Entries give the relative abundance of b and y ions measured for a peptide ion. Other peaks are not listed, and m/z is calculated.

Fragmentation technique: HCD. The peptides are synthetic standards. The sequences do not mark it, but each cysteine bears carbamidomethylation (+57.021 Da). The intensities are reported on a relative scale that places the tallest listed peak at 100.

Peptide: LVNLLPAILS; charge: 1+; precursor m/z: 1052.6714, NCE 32
213.160 11 [b2]
219.134 4 [y2]
327.203 100 [b3]
332.218 5 [y3]
440.287 37 [b4]
500.308 53 [y5]
553.371 9 [b5]
613.392 7 [y6]
721.461 10 [b7]
834.545 6 [b8]

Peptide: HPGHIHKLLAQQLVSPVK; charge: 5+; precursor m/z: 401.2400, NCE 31
147.113 46 [y1]
172.121 10 [y3++]
215.103 3 [b4++]
215.637 7 [y4++]
235.119 44 [b2]
246.181 24 [y2]
292.140 9 [b3]
340.175 5 [b6++]
343.234 67 [y3]
368.886 8 [b10+++]
404.222 4 [b7++]
411.572 28 [b11+++]
429.199 10 [b4]
430.266 100 [y4]
454.258 10 [b12+++]
460.764 7 [b8++]
517.306 15 [b9++]
529.334 29 [y5]
542.283 13 [b5]
552.825 12 [b10++]
616.854 17 [b11++]
642.419 1 [y6]
679.342 10 [b6]
680.883 7 [b12++]

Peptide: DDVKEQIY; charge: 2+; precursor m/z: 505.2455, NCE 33
182.081 100 [y1]
231.061 21 [b2]
295.165 8 [y2]
330.130 8 [b3]
358.167 3 [b6++]
458.225 7 [b4]
587.267 20 [b5]
680.361 12 [y5]
715.326 67 [b6]
779.430 5 [y6]
828.410 14 [b7]

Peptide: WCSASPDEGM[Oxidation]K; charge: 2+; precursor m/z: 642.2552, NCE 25
147.113 3 [y1]
346.650 1 [y6++]
347.117 55 [b2]
351.170 6 [y3]
390.166 1 [y7++]
434.149 9 [b3]
480.212 8 [y4]
505.186 4 [b4]
549.216 10 [y10++]
592.218 3 [b5]
595.239 2 [y5]
692.292 43 [y6]
779.324 30 [y7]
804.298 2 [b7]
850.361 19 [y8]
937.393 100 [y9]
1097.424 18 [y10]

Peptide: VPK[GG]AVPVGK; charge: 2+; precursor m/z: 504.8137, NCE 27
147.113 3 [y1]
197.128 3 [b2]
204.134 11 [y2]
353.716 2 [b6++]
400.255 13 [y4]
406.753 4 [y7++]
439.266 7 [b3]
455.279 100 [y8++]
499.324 2 [y5]
510.303 6 [b4]
570.361 7 [y6]
609.372 11 [b5]
706.425 4 [b6]
805.493 7 [b7]
812.499 8 [y7]
862.515 2 [b8]
909.552 4 [y8]

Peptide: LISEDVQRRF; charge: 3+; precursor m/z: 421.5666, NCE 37
166.086 25 [y1]
227.175 4 [b2]
303.677 3 [y4++]
322.187 10 [y2]
353.211 50 [y5++]
410.725 16 [y6++]
475.246 6 [y7++]
518.762 100 [y8++]
575.304 28 [y9++]
785.404 5 [b7]

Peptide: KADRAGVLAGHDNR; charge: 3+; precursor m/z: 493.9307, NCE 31
175.119 16 [y1]
271.128 49 [y4++]
289.162 90 [y2]
299.638 41 [y5++]
300.167 2 [b6++]
335.157 45 [y6++]
349.701 20 [b7++]
391.699 27 [y7++]
404.189 29 [y3]
406.243 31 [b8++]
441.761 18 [b9++]
470.272 4 [b10++]
471.267 2 [b4]
538.802 8 [b11++]
541.248 24 [y4]
583.313 16 [y11++]
596.315 43 [b12++]
598.269 86 [y5]
640.826 22 [y12++]
669.306 73 [y6]
676.345 100 [y13++]
698.394 39 [b7]
782.390 14 [y7]
811.478 22 [b8]
882.516 12 [b9]
939.537 18 [b10]

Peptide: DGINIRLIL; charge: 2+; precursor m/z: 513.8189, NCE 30
132.102 16 [y1]
173.056 5 [b2]
245.186 6 [y2]
286.140 11 [b3]
335.188 10 [b6++]
391.730 6 [b7++]
400.183 6 [b4]
427.795 2 [y7++]
513.267 12 [b5]
514.371 22 [y4]
627.455 18 [y5]
669.368 17 [b6]
741.498 100 [y6]
782.452 39 [b7]
854.582 4 [y7]
895.536 17 [b8]

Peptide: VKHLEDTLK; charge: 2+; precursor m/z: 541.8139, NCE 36
147.113 42 [y1]
228.171 17 [b2]
260.197 12 [y2]
361.245 24 [y3]
365.230 7 [b3]
412.219 2 [b7++]
428.232 100 [y7++]
476.271 14 [y4]
478.314 4 [b4]
492.280 16 [y8++]
605.314 35 [y5]
607.356 3 [b5]
718.398 58 [y6]
722.383 5 [b6]
823.431 6 [b7]
855.457 71 [y7]
936.515 2 [b8]
983.552 3 [y8]

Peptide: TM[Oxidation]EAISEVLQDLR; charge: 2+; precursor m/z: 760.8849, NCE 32
175.119 8 [y1]
249.090 47 [b2]
288.203 41 [y2]
378.133 34 [b3]
403.230 8 [y3]
449.170 45 [b4]
531.289 11 [y4]
562.254 5 [b5]
644.373 17 [y5]
743.441 19 [y6]
872.484 18 [y7]
959.516 100 [y8]
1072.600 44 [y9]
1143.637 26 [y10]
1272.679 39 [y11]